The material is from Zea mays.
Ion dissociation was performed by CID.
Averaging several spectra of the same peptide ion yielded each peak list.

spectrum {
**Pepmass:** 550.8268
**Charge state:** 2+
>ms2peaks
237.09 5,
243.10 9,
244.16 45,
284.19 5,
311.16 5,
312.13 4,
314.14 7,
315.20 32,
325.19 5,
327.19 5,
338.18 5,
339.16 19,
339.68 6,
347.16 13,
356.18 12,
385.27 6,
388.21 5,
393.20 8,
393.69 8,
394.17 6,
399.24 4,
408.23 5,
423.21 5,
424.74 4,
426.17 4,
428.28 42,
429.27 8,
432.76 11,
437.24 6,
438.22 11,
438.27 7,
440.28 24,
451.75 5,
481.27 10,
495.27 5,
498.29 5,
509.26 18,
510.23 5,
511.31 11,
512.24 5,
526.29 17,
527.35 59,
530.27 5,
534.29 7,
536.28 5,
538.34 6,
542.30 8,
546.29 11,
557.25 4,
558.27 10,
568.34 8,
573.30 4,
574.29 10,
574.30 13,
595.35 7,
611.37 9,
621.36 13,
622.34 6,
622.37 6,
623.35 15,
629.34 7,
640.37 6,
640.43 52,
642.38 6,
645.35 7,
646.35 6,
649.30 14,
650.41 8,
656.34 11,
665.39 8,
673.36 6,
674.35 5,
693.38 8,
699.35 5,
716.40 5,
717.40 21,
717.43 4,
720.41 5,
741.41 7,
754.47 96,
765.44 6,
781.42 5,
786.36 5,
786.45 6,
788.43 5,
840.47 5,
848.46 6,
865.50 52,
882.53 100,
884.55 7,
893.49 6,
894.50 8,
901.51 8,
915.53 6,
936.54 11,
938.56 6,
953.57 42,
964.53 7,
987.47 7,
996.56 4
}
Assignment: FAQNIVLAPK, high
Molecular formula: C52H85N13O13
Explained intensity: 54%
Labelled peaks: 243.10 internal QN, 244.16 y_2+, 284.19 internal VLA, 314.14 internal AQN, 315.20 y_3+, 327.19 internal NIV, 347.16 b_3+, 356.18 internal QNI, 428.28 y_4+, 440.28 internal NIVL, 527.35 y_5+, 542.30 p-NH3++, 546.29 a_5+, 574.30 b_5+, 640.43 y_6+, 645.35 a_6+, 656.34 b_6-NH3+, 673.36 b_6+, 674.35 b_6+ isotope, 754.47 y_7+, 786.45 b_7+, 865.50 y_8-NH3+, 882.53 y_8+, 953.57 y_9+